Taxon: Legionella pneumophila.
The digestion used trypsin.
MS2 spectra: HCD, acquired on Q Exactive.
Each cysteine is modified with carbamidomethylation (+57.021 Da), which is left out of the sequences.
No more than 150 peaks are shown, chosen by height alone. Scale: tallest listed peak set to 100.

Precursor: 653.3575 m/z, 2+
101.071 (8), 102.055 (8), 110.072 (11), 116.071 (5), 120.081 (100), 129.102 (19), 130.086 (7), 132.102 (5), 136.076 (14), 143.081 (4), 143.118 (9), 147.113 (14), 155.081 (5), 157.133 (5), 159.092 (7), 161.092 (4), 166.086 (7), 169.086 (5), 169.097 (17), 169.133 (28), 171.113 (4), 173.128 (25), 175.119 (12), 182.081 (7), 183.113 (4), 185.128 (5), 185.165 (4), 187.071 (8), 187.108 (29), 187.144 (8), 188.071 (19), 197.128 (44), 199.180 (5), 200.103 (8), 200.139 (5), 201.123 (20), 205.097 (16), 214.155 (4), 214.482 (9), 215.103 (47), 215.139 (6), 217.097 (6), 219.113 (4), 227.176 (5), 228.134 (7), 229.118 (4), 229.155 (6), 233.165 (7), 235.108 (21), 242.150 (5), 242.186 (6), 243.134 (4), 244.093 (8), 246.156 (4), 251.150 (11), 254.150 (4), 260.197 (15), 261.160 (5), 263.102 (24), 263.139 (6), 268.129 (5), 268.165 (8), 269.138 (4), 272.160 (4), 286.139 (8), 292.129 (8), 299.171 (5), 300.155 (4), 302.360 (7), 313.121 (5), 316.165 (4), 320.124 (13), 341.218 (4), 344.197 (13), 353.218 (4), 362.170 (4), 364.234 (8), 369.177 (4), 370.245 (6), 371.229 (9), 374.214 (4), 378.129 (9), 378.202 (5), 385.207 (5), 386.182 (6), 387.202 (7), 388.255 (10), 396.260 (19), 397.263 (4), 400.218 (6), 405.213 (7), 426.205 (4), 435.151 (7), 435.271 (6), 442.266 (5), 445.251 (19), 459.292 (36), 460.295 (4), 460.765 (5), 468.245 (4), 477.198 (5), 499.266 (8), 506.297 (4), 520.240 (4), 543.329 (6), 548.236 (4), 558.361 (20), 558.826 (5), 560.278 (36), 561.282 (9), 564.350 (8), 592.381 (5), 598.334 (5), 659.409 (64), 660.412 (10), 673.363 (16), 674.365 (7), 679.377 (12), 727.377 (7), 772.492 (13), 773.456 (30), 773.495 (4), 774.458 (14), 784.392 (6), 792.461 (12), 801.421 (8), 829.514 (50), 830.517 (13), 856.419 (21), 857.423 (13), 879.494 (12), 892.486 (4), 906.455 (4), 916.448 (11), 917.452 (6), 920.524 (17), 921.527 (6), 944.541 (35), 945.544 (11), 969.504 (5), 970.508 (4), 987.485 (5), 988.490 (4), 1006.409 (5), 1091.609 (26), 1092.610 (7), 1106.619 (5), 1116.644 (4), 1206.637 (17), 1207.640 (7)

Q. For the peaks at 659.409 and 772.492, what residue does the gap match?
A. The gap is 113.083, which matches leucine or isoleucine (L/I), residue mass 113.084.

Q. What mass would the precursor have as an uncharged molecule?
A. That works out to 1304.700 Da: (m/z − 1.00728) × 2.

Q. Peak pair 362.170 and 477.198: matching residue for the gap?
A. Subtraction gives 115.028, which matches the residue mass of aspartate (D) (115.027).

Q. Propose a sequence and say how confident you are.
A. VDFDGLTVAQLK (confidence 99%)

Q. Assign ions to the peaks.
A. y1 147.113, y2 260.197, y3 388.255, y4 459.292, y5 558.361, y6 659.409, y7 772.492, y8 829.514, y9 944.541, y10 1091.609, y11 1206.637, b2 215.103, b3 362.170, b4 477.198, y1-H2O 129.102, y1-NH3 130.086, y2-H2O 242.186, y3-H2O 370.245, y3-NH3 371.229, y4-NH3 442.266, a2 187.108, int. GLT-H2O 254.150, int. GLT 272.160, int. DGL 286.139, int. VAQ 299.171, int. FDG 320.124, int. DFD 378.129, int. TVAQ 400.218, int. DFDG 435.151, Imm-Q 101.071, Imm-F 120.081, y4+i 460.295, y6+i 660.412, y7+i 773.495, y8+i 830.517, y9+i 945.544, y10+i 1092.610, y11+i 1207.640

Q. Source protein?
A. Dot/Icm T4SS effector RavS (ravS, A0A4T1ZJS3), residues 76 to 87; number of other genes with the same peptide: 1.